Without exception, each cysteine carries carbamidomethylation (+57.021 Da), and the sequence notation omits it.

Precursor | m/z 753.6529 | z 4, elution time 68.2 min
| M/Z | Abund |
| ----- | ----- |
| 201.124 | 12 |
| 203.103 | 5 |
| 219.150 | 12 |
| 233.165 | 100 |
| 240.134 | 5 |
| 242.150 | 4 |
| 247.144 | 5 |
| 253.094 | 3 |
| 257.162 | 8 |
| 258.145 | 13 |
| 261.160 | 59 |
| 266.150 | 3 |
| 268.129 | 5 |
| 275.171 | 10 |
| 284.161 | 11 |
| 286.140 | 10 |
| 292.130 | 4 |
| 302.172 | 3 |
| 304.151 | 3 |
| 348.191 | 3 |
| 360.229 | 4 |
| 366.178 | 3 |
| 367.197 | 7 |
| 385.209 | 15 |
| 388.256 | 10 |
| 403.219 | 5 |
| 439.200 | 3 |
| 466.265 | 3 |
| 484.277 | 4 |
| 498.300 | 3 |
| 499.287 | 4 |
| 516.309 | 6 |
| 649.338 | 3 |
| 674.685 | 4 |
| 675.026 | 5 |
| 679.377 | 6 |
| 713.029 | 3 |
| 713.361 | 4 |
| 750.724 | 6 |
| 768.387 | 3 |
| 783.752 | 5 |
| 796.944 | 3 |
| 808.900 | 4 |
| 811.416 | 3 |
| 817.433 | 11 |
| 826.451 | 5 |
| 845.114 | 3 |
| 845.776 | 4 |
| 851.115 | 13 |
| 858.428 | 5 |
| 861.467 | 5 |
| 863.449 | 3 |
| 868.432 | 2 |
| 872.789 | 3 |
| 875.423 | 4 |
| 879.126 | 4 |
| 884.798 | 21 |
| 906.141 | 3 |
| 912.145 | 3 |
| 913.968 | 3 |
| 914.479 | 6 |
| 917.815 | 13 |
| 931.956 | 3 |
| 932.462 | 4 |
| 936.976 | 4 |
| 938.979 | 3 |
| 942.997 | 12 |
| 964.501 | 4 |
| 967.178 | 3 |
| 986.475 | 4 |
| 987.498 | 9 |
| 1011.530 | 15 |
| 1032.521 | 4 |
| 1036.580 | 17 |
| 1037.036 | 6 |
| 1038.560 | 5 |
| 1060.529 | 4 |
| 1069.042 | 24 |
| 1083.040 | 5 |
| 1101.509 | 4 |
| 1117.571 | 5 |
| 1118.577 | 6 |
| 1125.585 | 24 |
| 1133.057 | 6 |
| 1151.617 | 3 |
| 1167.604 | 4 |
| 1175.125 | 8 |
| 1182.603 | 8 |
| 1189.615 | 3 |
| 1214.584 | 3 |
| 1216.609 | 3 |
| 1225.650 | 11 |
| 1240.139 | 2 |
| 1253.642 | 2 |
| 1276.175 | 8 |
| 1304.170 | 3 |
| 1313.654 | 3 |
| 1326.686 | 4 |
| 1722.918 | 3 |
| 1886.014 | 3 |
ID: LFVTTTVLDHYETALRDPIFYQLQK
Confidence: confident, 99%
Mass error: +0.7 ppm
Explained intensity: 73%
Backbone bonds with an ion: 19 of 24
Protein match: Basic juvenile hormone-suppressible protein 2-like (LOC113516016, A0A6J1WMG8)
Position in protein: 412-436
Annotated peaks: 275.17: y2 +QK | 388.26: y3 +L | 516.31: y4 +Q | 679.38: y5 +Y | 826.45: y6 +F | 1036.58: y8 +PI | 1151.62: y9 +D | 796.94: y13(2+) | 861.47: y14(2+) +E | 943.00: y15(2+) +Y | 1011.53: y16(2+) +H | 674.69: y16(3+) | 1069.04: y17(2+) +D | 713.03: y17(3+) | 1125.59: y18(2+) +L | 750.72: y18(3+) | 1175.13: y19(2+) +V | 783.75: y19(3+) | 1225.65: y20(2+) +T | 817.43: y20(3+) | 1276.18: y21(2+) +T | 851.12: y21(3+) | 1326.69: y22(2+) +T | 884.80: y22(3+) | 917.82: y23(3+) +V | 261.16: b2 +LF | 360.23: b3 +V | 1037.04: b18(2+) | 257.16: y2-H2O | 258.15: y2-NH3 | 499.29: y4-NH3 | 1060.53: y17-NH3(2+) | 1240.14: b21-NH3(2+) | 1304.17: b22-NH3(2+) | 233.17: a2 | 201.12: int VT | 203.10: int TT | 219.15: int FV-CO | 242.15: int QL | 247.14: int FV | 253.09: int DH | 284.16: int VTT-H2O | 286.14: int TTT-H2O | 292.13: int YQ | 302.17: int VTT | 304.15: int TTT | 348.19: int FVT | 366.18: int LDH | 403.22: int VTTT | 439.20: int FYQ | 649.34: int PIFYQ | 713.36: y17(3+) 13C

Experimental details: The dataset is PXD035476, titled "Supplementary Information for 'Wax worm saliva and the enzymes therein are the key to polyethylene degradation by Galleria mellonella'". The sample comes from Galleria mellonella. The study asks whether wax worm (Galleria mellonella larva) saliva and its enzymes oxidize and depolymerize polyethylene. Saliva proteins were profiled by shotgun proteomics, and fractions from size exclusion and ion exchange chromatography were analysed to narrow down candidate oxidases. Recorded for this sample: material: saliva; time: larva; medium: beeswax. Digestion: trypsin. Instrument = Q Exactive HF.